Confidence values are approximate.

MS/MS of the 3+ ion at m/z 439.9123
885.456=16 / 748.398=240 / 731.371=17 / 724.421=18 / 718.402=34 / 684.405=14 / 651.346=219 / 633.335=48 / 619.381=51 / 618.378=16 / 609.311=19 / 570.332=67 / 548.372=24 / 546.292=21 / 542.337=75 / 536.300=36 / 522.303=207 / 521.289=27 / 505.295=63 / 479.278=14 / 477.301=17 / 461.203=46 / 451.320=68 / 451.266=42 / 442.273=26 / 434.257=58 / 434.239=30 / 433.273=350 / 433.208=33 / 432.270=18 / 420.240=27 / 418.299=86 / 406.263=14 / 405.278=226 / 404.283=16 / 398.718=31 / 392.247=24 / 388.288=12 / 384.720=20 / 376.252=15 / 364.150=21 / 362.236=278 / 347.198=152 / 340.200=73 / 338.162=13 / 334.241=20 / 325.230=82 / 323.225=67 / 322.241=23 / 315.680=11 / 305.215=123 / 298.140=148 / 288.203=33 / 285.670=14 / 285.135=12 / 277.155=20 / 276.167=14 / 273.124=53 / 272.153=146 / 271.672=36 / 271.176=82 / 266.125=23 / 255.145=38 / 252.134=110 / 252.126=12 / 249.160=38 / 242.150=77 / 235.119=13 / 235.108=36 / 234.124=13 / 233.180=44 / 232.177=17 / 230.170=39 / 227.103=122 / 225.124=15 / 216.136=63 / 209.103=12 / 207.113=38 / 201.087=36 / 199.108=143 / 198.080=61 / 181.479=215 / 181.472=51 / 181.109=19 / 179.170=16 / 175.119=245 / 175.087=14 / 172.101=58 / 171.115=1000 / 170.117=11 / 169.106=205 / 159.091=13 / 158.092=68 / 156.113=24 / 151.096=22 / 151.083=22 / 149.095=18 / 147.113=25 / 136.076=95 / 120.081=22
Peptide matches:
1. (+304.21)-GAHPEAYLR - 0.99
Elemental formula: C53[13C]7H93N15[15N]2O16
Calculated mass: 1316.7162 Da
Precursor error: -0.8 ppm
Share of listed intensity explained: 40%
Bond coverage: 8 of 8
Source protein: N-acetylglucosamine-6-phosphate deacetylase (Amdhd2, Q8JZV7)
Position in protein: 153-161
Explained peaks:
433.273 b(2)
362.236 b(1)
175.119 y(1)
748.398 y(6)
405.278 a(2)
651.346 y(5)
522.303 y(4)
298.140 int PEA
305.215 tag ion
136.076 Y immonium
271.176 y(2)-NH3
542.337 a(3)
158.092 y(1)-NH3
570.332 b(3)
633.335 y(5)-H2O
461.203 int PEAY
451.266 y(3)
288.203 y(2)
398.718 b(5)++
434.239 b(6)++
364.150 int EAY
334.241 a(1)
731.371 y(6)-NH3
885.456 y(7)
285.670 b(3)++

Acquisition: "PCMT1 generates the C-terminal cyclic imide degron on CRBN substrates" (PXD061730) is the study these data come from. Organisms in this study: Homo sapiens and Mus musculus. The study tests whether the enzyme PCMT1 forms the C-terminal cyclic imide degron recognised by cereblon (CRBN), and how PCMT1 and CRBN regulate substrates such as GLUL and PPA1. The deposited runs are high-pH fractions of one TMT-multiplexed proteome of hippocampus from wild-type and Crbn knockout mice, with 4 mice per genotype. Experimental condition: run type: fraction series; material: hippocampus; tmt channels: wild type and Crbn knockout mice (4 each); fraction: 4. Digestion of the proteins employed trypsin. MS instrument: Orbitrap Eclipse | fragmentation: HCD.